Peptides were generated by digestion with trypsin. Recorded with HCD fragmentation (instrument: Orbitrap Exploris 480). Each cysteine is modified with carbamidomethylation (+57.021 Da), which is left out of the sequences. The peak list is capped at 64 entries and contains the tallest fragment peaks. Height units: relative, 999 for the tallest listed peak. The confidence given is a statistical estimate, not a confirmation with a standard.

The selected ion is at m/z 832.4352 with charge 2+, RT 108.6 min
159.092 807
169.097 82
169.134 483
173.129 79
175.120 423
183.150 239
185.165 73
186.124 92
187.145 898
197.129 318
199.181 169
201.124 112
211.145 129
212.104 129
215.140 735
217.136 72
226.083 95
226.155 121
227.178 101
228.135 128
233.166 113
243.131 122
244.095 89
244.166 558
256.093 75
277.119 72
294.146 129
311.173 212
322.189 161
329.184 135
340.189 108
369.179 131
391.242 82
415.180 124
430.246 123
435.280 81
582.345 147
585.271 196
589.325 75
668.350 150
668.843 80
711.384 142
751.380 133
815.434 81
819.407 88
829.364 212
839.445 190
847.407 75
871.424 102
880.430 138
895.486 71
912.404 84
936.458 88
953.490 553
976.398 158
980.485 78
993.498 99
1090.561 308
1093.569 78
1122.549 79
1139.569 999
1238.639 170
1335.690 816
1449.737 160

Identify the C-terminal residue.
R = arginine.

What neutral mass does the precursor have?
Subtract 1.00728 from the m/z and multiply the result by 2: 1662.856 Da.

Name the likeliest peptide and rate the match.
TLNPVWNQEFIFR (99%)

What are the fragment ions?
1139.569 = y8, 187.145 = a2, 1335.690 = y10, 159.092 = imm(W), 215.140 = b2, 953.490 = b8, 175.120 = y1, 197.129 = b2-H2O, 311.173 = b3-H2O, 839.445 = y6, 1238.639 = y9, 322.189 = y2, 1449.737 = y11, 668.350 = y10 2+, 582.345 = y4, 711.384 = b6, 329.184 = b3, 212.104 = internal-NP, 228.135 = internal-LN, 936.458 = b8-NH3, 1122.549 = y8-NH3, 277.119 = internal-EF

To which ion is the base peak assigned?
The peak at m/z 1139.569 comes from y8, that is, the last 8 residues (WNQEFIFR), charge 1+.

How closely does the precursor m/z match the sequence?
Calculated m/z: 832.4332; error: +2.4 ppm.

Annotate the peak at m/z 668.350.
m/z 668.350: y10 2+, the last 10 residues (PVWNQEFIFR), charge 2+.

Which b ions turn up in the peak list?
b2, b3, b6 and b8.